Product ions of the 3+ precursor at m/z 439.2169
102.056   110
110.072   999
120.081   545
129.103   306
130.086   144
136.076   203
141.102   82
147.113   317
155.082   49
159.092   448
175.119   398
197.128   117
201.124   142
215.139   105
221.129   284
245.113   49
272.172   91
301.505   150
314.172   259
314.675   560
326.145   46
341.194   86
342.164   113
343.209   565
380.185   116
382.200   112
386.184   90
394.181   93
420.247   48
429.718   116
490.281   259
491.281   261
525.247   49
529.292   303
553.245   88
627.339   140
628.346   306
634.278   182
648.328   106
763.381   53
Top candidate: M[Oxidation]K[Carbamidomethyl]GYPHWPAR
Probability: 0.35
Fragment ions: immonium H at 110.072; y3 at 343.209; immonium W at 159.092; y1 at 175.119; y4 at 529.292; immonium Y at 136.076; y6^2+ at 382.200; b6^2+ at 394.181; b4 at 553.245; a4 at 525.247

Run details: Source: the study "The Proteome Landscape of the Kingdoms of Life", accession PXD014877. Sample conditions: organism: Gallus gallus; fraction: high-pH fraction 7. Digestion: trypsin. Setup: Q Exactive, HCD.